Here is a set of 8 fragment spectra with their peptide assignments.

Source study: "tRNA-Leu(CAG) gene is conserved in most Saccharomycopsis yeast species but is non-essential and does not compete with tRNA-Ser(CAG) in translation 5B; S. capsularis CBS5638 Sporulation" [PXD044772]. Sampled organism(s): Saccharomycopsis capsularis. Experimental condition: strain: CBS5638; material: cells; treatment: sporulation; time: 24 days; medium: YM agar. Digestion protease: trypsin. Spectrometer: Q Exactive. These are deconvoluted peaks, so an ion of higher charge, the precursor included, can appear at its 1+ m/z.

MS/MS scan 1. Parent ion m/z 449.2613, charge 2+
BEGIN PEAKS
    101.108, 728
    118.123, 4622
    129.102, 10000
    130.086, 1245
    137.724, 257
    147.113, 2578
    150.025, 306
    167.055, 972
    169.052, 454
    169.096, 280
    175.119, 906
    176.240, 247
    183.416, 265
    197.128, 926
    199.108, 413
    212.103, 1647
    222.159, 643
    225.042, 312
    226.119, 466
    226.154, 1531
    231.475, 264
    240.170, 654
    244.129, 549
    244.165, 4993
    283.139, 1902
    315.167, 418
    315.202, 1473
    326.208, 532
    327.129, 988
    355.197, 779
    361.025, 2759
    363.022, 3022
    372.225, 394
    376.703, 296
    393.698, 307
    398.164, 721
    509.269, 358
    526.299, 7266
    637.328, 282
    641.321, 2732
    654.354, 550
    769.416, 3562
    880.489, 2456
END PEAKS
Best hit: KKDPNAPK (confidence 95%)
Modified residues: none; Neutral mass: 896.508 Da
Peak identities:
m/z 101.108: a1
m/z 129.102: y1-H2O
m/z 130.086: y1-NH3
m/z 147.113: y1
m/z 169.096: internal AP
m/z 212.103: internal PN
m/z 226.154: y2-H2O
m/z 240.170: b2-NH3
m/z 244.129: internal KD
m/z 244.165: y2
m/z 283.139: internal PNA
m/z 315.202: y3
m/z 327.129: internal DPN
m/z 355.197: b3-NH3
m/z 372.225: b3
m/z 376.703: y7-NH3(2+)
m/z 398.164: internal DPNA
m/z 509.269: y5-NH3
m/z 526.299: y5
m/z 637.328: b6-NH3
m/z 641.321: y6
m/z 654.354: b6
m/z 769.416: y7

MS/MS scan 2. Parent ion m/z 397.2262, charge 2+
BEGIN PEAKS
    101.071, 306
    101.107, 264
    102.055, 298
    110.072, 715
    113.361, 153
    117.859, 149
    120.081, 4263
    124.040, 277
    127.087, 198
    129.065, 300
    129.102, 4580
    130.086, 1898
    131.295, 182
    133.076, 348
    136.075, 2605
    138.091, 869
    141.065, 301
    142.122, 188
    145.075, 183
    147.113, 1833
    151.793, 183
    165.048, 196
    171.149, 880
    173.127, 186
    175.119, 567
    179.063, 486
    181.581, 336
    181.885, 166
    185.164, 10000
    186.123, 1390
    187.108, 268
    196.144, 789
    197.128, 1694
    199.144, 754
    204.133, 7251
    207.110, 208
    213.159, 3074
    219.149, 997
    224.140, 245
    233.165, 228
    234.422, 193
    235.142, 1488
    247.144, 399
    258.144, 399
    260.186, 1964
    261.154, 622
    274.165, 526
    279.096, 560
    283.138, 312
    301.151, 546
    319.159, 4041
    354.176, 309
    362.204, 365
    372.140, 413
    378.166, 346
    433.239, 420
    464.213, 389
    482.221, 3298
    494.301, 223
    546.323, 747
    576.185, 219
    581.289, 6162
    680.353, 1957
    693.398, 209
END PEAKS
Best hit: IVVYDGK (confidence 95%)
Modified residues: none; Neutral mass: 792.438 Da
Peak identities:
m/z 101.107: immonium K
m/z 129.102: y1-H2O
m/z 130.086: y1-NH3
m/z 136.075: immonium Y
m/z 147.113: y1
m/z 171.149: internal VV-CO
m/z 185.164: a2
m/z 186.123: y2-H2O
m/z 187.108: y2-NH3
m/z 199.144: internal VV
m/z 204.133: y2
m/z 213.159: b2
m/z 279.096: internal YD
m/z 301.151: y3-H2O
m/z 319.159: y3
m/z 362.204: internal VVY
m/z 378.166: internal VYD
m/z 464.213: y4-H2O
m/z 482.221: y4
m/z 581.289: y5
m/z 680.353: y6

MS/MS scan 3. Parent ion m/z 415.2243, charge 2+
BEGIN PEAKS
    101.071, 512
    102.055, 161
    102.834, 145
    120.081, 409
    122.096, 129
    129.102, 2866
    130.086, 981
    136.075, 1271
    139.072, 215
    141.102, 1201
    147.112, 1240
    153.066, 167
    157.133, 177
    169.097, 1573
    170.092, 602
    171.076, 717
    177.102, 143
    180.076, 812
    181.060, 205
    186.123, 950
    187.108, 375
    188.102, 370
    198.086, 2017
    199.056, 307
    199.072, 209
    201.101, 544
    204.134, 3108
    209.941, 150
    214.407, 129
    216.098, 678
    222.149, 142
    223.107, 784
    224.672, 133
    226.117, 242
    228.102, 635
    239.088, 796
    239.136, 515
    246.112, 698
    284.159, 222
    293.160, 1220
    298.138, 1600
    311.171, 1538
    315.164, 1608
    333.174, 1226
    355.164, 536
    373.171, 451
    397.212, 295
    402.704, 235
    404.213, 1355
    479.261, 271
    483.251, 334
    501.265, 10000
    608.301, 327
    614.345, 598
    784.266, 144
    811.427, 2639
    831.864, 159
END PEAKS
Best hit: QSIPAEGK (confidence 98%)
Modified residues: none; Neutral mass: 828.434 Da
Peak identities:
m/z 101.071: a1
m/z 102.055: immonium E
m/z 129.102: y1-H2O
m/z 130.086: y1-NH3
m/z 141.102: internal PA-CO
m/z 147.112: y1
m/z 169.097: internal PA
m/z 186.123: y2-H2O
m/z 187.108: y2-NH3
m/z 188.102: a2
m/z 198.086: b2-H2O
m/z 199.072: b2-NH3
m/z 204.134: y2
m/z 216.098: b2
m/z 298.138: internal PAE
m/z 311.171: b3-H2O
m/z 315.164: y3-H2O
m/z 333.174: y3
m/z 404.213: y4
m/z 479.261: b5-H2O
m/z 483.251: y5-H2O
m/z 501.265: y5
m/z 608.301: b6-H2O
m/z 614.345: y6

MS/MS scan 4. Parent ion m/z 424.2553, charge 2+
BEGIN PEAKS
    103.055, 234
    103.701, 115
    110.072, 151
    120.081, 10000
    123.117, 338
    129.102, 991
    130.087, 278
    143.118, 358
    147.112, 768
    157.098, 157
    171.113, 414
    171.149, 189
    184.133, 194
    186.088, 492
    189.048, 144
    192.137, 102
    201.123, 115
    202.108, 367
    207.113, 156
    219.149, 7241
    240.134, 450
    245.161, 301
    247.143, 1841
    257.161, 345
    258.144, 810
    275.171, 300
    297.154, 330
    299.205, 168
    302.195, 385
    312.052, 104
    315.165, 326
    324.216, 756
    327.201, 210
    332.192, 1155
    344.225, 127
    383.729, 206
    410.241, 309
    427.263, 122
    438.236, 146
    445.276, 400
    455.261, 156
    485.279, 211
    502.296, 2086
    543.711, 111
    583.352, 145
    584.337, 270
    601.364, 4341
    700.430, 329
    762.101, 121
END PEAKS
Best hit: FVVGLGQK (confidence 99%)
Modified residues: none; Neutral mass: 846.496 Da
Peak identities:
m/z 120.081: immonium F
m/z 129.102: y1-H2O
m/z 130.087: y1-NH3
m/z 143.118: internal GL-CO
m/z 147.112: y1
m/z 157.098: internal VG
m/z 171.113: internal GL
m/z 186.088: internal GQ
m/z 219.149: a2
m/z 247.143: b2
m/z 257.161: y2-H2O
m/z 258.144: y2-NH3
m/z 275.171: y2
m/z 315.165: y3-NH3
m/z 327.201: internal VGLG
m/z 332.192: y3
m/z 427.263: y4-H2O
m/z 445.276: y4
m/z 502.296: y5
m/z 584.337: y6-NH3
m/z 601.364: y6
m/z 700.430: y7

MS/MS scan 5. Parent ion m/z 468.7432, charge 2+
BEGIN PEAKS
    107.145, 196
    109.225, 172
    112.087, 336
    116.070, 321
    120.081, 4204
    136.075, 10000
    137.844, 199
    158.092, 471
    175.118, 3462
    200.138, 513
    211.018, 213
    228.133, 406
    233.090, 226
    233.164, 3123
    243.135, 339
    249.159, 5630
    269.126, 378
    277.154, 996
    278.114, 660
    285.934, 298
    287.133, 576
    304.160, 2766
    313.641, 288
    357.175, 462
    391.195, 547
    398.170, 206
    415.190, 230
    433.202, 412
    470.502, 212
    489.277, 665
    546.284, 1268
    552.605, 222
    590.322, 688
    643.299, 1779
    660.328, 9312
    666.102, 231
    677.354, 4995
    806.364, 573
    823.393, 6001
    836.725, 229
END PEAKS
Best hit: IYNLEER (confidence 95%)
Modified residues: none; Neutral mass: 935.472 Da
Peak identities:
m/z 112.087: immonium R-NH3
m/z 136.075: immonium Y
m/z 158.092: y1-NH3
m/z 175.118: y1
m/z 200.138: internal NL-CO
m/z 228.133: internal NL
m/z 243.135: internal LE
m/z 249.159: a2
m/z 277.154: b2
m/z 278.114: internal YN
m/z 287.133: y2-NH3
m/z 304.160: y2
m/z 357.175: internal NLE
m/z 391.195: b3
m/z 415.190: y3-H2O
m/z 433.202: y3
m/z 546.284: y4
m/z 643.299: y5-NH3
m/z 660.328: y5
m/z 806.364: y6-NH3
m/z 823.393: y6

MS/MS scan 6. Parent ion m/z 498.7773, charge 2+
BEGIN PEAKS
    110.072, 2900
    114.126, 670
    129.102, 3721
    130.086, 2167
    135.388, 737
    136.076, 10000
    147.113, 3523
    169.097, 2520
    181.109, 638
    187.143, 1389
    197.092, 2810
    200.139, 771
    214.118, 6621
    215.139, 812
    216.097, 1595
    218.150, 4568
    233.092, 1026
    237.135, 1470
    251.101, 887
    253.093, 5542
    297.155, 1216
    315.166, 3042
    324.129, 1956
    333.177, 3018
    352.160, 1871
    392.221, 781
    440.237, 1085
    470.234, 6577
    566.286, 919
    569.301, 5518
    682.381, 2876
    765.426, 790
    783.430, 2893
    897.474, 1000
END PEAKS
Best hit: INSLVHDAK (confidence 95%)
Modified residues: none; Neutral mass: 995.540 Da
Peak identities:
m/z 110.072: immonium H
m/z 129.102: y1-H2O
m/z 130.086: y1-NH3
m/z 147.113: y1
m/z 200.139: a2
m/z 218.150: y2
m/z 237.135: internal VH
m/z 253.093: internal HD
m/z 297.155: b3-H2O
m/z 315.166: b3
m/z 324.129: internal HDA
m/z 333.177: y3
m/z 352.160: internal VHD
m/z 470.234: y4
m/z 569.301: y5
m/z 682.381: y6

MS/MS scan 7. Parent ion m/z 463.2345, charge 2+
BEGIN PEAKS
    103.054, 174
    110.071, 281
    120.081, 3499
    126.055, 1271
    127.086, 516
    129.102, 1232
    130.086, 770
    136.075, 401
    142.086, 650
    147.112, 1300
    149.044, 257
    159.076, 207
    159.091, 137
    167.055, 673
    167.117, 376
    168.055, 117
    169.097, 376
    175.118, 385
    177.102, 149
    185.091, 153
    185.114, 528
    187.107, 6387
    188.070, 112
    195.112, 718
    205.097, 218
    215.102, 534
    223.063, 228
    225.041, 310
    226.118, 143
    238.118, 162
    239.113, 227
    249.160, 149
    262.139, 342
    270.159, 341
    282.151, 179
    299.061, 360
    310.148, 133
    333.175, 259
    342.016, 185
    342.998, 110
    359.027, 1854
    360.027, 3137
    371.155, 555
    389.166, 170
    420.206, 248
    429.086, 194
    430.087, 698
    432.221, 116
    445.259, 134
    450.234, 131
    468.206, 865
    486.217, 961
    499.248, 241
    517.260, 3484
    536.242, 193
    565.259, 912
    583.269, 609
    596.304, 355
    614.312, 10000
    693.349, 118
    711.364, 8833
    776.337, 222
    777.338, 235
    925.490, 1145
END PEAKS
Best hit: DVPPPSADK (confidence 99%)
Modified residues: none; Neutral mass: 924.454 Da
Peak identities:
m/z 129.102: y1-H2O
m/z 130.086: y1-NH3
m/z 147.112: y1
m/z 159.076: internal SA
m/z 167.117: internal PP-CO
m/z 185.091: internal PS
m/z 187.107: a2
m/z 195.112: internal PP
m/z 215.102: b2
m/z 262.139: y2
m/z 333.175: y3
m/z 371.155: internal PSAD
m/z 420.206: y4
m/z 450.234: internal PPPSA
m/z 468.206: internal PPSAD
m/z 499.248: y5-H2O
m/z 517.260: y5
m/z 565.259: internal PPPSAD
m/z 596.304: y6-H2O
m/z 614.312: y6
m/z 693.349: y7-H2O
m/z 711.364: y7

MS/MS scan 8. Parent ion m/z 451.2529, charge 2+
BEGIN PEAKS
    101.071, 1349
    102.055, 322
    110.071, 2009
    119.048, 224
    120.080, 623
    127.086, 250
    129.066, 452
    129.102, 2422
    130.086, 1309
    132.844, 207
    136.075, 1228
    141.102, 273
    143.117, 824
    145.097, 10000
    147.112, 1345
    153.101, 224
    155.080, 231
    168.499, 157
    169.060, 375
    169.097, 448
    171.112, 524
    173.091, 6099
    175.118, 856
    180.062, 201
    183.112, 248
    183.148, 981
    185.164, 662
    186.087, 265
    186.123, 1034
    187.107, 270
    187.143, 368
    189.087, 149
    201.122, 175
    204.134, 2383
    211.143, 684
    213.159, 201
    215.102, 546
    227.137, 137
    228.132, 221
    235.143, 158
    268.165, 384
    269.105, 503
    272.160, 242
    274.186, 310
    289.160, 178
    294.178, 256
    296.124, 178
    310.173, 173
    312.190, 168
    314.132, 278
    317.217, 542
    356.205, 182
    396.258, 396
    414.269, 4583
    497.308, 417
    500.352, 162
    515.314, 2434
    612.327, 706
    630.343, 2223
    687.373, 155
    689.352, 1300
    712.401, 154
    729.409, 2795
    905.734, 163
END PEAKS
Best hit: TAVDTPLGK (confidence 99%)
Modified residues: none; Neutral mass: 900.491 Da
Peak identities:
m/z 129.102: y1-H2O
m/z 130.086: y1-NH3
m/z 143.117: internal AV-CO
m/z 145.097: a2
m/z 147.112: y1
m/z 155.080: b2-H2O
m/z 171.112: internal AV
m/z 173.091: b2
m/z 183.148: internal PL-CO
m/z 186.123: y2-H2O
m/z 187.107: y2-NH3
m/z 204.134: y2
m/z 211.143: internal PL
m/z 215.102: internal VD
m/z 268.165: internal PLG
m/z 272.160: b3
m/z 294.178: internal TPL-H2O
m/z 296.124: internal DTP-H2O
m/z 312.190: internal TPL
m/z 314.132: internal DTP
m/z 317.217: y3
m/z 356.205: y7-H2O(2+)
m/z 396.258: y4-H2O
m/z 414.269: y4
m/z 497.308: y5-H2O
m/z 515.314: y5
m/z 612.327: y6-H2O
m/z 630.343: y6
m/z 729.409: y7